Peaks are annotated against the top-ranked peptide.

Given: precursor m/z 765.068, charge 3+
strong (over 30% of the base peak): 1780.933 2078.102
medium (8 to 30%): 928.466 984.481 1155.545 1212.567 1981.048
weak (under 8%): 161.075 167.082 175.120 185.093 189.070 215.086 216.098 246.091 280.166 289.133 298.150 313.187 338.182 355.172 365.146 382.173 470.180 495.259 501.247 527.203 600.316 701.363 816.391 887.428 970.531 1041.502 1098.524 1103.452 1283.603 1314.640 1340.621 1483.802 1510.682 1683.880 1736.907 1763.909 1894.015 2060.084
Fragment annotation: y17 1780.933, y20 2078.102, y19 1981.048, y18 1894.015, b2 216.098, int. PS 185.093, y17-NH3 1763.909, b4-H2O 382.173, int. PS-H2O 167.082, y14 1483.802, y1 175.120, y16 1683.880, y9 970.531, y20-H2O 2060.084, b5-H2O 495.259
Peptide matches:
- TNPSIPAENSVGRPTPITNATR [90%]
Calculated mass: 2292.1822 Da; Intensity explained: 58%; Protein match: 2-isopropylmalate synthase (leuA3, A0ABY3Z7C7); Neutral mass: 2292.182 Da; Order not fixed by the main ion series: T1-N2, A7-E8, N9-R13, P14-T21

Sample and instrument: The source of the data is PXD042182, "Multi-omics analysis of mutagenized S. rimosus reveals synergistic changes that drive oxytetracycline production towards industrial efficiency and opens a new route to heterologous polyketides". The sample was sourced from Streptomyces rimosus subsp. rimosus. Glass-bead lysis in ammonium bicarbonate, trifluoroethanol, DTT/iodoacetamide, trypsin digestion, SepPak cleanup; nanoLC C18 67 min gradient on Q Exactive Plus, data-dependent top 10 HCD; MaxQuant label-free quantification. The sample: material: cells. The digestion used trypsin. Fragments with a clear isotope pattern were recalculated as singly charged ions.